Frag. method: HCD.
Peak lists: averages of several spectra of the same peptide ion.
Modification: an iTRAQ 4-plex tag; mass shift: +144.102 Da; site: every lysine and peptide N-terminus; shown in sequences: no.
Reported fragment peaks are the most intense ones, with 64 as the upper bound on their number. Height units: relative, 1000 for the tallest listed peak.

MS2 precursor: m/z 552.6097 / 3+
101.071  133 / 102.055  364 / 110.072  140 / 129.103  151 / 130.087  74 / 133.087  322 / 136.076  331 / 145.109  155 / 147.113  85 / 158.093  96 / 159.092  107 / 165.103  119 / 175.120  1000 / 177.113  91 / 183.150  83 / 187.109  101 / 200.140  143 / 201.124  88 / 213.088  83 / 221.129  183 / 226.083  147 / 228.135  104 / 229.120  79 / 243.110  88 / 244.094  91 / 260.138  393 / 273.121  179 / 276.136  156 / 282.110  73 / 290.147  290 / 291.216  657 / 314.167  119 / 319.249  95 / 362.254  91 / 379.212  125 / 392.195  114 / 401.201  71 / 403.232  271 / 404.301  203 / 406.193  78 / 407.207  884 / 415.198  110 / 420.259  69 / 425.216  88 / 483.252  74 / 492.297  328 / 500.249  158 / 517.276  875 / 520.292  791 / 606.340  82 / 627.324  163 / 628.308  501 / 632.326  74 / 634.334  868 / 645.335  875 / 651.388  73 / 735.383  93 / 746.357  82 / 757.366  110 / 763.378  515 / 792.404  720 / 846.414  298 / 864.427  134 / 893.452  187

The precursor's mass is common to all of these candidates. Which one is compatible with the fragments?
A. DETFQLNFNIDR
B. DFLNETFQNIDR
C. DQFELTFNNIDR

B, which is DFLNETFQNIDR.

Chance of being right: 99%
Ion assignments: 101.071 Imm-Q; 102.055 Imm-E; 145.109 intact tag; 158.093 y(1)-17; 175.120 y(1); 200.140 int(LN-28); 201.124 int(ID-28); 226.083 int(NE-18); 228.135 int(LN); 229.120 int(ID); 243.110 int(QN); 244.094 int(NE); 260.138 b(1); 273.121 y(2)-17; 276.136 int(FQ); 290.147 y(2); 314.167 y(5)-18(2+); 379.212 a(2); 403.232 y(3); 407.207 b(2); 492.297 a(3); 500.249 y(4)-17; 517.276 y(4); 520.292 b(3); 606.340 a(4); 627.324 y(5)-18; 628.308 y(5)-17; 634.334 b(4); 645.335 y(5); 735.383 a(5); 746.357 b(5)-17; 763.378 b(5); 792.404 y(6); 846.414 b(6)-18; 864.427 b(6); 893.452 y(7)